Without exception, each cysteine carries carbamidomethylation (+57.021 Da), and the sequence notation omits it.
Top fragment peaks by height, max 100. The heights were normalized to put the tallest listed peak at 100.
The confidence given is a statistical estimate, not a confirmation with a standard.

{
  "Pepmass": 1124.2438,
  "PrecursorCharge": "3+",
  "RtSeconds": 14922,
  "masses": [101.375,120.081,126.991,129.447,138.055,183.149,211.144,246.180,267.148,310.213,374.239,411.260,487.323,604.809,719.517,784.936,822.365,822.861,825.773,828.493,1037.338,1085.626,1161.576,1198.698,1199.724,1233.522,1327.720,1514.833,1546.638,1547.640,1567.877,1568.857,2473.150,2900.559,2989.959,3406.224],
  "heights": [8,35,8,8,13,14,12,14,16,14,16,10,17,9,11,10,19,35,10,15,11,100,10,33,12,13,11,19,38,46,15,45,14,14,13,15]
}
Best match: FFVDGQWTHDPSEPIVTSQLGTVNNIIQVK via the M+1 peak, probability 0.90
Mods: none | Elemental formula: C153H233N39O47 | Calculated monoisotopic mass: 3368.7041 Da | Backbone bonds with an ion: 10 of 29 | From protein: 5'-AMP-activated protein kinase subunit beta-1 (PRKAB1, Q9Y478) | Measured neutral mass: 3369.710 Da (M+1 peak) | Order not fixed by the main ion series: F1-D10, P11-E13, I15-V16, T17-Q19, G21-V23, N24-I26, V29-K30
Fragment matches:
imm(F) 120.081
internal-PI-CO 183.149
internal-PI 211.144
y2 246.180
a2 267.148
internal-PIV 310.213
y3 374.239
internal-PIVT 411.260
y4 487.323
b14++ 822.365
b14++ 13C 822.861
y7 828.493
y10 1085.626
y11 1198.698
b10 1233.522
y14 1514.833
b13 1546.638
b13 13C 1547.640

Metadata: The analysed material came from Homo sapiens. Sample conditions: fraction: 07. Digestion protease: trypsin. For these spectra the fragmentation method was HCD.